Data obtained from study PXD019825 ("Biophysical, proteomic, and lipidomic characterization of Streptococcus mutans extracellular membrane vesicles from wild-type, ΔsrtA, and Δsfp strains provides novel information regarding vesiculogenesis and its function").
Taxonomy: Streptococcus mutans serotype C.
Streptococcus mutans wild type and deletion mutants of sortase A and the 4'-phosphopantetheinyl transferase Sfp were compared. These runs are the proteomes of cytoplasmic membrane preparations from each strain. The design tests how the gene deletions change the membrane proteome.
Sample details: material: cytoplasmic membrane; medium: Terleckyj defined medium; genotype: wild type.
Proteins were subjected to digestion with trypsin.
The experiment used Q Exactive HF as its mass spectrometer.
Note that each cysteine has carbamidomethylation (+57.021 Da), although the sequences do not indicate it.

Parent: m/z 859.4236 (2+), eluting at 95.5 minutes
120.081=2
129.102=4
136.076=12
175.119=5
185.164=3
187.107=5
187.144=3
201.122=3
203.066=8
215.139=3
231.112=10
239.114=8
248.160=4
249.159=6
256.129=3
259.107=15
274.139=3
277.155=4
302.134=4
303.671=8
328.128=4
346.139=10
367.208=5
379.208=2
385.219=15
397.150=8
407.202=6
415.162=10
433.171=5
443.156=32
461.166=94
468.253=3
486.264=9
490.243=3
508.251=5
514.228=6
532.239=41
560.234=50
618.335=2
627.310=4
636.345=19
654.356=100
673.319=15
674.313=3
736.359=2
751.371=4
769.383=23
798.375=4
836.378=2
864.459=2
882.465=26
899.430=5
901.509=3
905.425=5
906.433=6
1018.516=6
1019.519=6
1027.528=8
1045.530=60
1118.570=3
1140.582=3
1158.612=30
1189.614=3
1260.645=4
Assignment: [-17.0265]-QFSDVIYLDPATHTK
Reliability: 99%
Elemental formula: C79H116N18O25
Calculated monoisotopic mass: 1716.8359 Da
Matched intensity: 84%
Bond coverage: 11 of 14
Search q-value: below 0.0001
Protein: Branched-chain-amino-acid aminotransferase (IGS65_002285, A0AAX1K3V3)
Taxon: Streptococcus mutans
Neutral mass: 1716.833 Da
Order not fixed by the main ion series: Q1-F2, P10-A11, T14-K15
What each peak is: 248.160: y2 | 385.219: y3 | 486.264: y4 | 654.356: y6 | 769.383: y7 | 882.465: y8 | 1045.530: y9 | 1158.612: y10 | 259.107: b2 | 346.139: b3 | 461.166: b4 | 560.234: b5 | 673.319: b6 | 836.378: b7 | 129.102: y1-18 | 367.208: y3-18 | 468.253: y4-18 | 636.345: y6-18 | 751.371: y7-18 | 864.459: y8-18 | 1027.528: y9-18 | 328.128: b3-18 | 443.156: b4-18 | 231.112: a2 | 433.171: a4 | 532.239: a5 | 203.066: internal SD | 239.114: internal TH | 249.159: internal IY-28 | 277.155: internal IY | 302.134: internal SDV | 407.202: internal PATH | 508.251: internal PATHT | 120.081: imm(F) | 136.076: imm(Y)